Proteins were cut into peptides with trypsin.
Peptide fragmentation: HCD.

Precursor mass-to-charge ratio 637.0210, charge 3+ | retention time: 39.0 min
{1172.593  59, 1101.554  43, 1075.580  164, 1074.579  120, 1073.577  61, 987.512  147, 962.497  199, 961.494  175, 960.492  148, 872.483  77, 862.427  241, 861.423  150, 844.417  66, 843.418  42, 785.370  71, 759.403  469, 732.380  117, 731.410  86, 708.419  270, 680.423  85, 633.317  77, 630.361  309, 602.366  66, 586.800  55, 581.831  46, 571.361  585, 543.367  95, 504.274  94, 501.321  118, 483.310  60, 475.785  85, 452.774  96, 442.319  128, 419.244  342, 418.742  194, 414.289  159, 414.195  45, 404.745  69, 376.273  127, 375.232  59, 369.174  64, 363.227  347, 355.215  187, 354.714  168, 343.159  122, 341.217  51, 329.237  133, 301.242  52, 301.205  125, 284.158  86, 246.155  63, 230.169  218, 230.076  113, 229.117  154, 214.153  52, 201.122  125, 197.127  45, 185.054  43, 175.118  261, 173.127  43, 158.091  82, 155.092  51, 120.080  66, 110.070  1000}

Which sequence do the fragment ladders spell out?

Neutral precursor mass: 1908.041 Da, from m/z 637.0210 at charge 3+.

y ladder, starting at 19.018 for water plus a proton, read from the C-terminus:
y1 175.118: +156.100 = R
y3 375.232: +200.114 = tentatively L/I + S, or T + V, order unknown
y4 504.274: +129.042 = E
y5 633.317: +129.043 = E
y6 732.380: +99.063 = V
y7 861.423: +129.043 = E
y8 960.492: +99.069 = V
y9 1073.577: +113.085 = L/I
MH+ minus the last y ion: 835.47 = a gap of unknown composition

b ions, from the N-terminus, starting at a proton (1.007):
b1 329.237: +328.230 = V with the terminal +229.16
b2 442.319: +113.082 = L/I
b3 571.361: +129.042 = E
b4 708.419: +137.058 = H

Joining the ladders at b 708.419 and y 1073.577: 128.06 = Q

So far the sequence reads (+229.16)-VLEHQLVEVEE(200.114 Da)R, with masses in place of the unread parts. Read L as L or I.

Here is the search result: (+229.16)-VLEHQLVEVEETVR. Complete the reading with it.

200.114 Da is TV, whose residues add up to 200.116.
Whole peptide: calculated 1908.052 Da, measured 1908.041.

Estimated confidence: very high
Annotated peaks: immonium H at 110.070 | y1-NH3 at 158.091 | internal TV-CO at 173.127 | y1 at 175.118 | internal TV at 201.122 | internal VE at 229.117 | intact tag at 230.169 | a1 at 301.242 | b1 at 329.237 | internal QLV at 341.217 | b4 2+ at 354.714 | y3 at 375.232 | b5 2+ at 418.742 | b2 at 442.319 | y4 at 504.274 | a3 at 543.367 | b3 at 571.361 | b9-NH3 2+ at 630.361 | y5 at 633.317 | a4 at 680.423 | b4 at 708.419 | y6 at 732.380 | b11-NH3 2+ at 759.403 | y7-H2O at 843.418 | y7 at 861.423 | y8 at 960.492 | y8 M+1 at 961.494 | y8 M+2 at 962.497 | y9 at 1073.577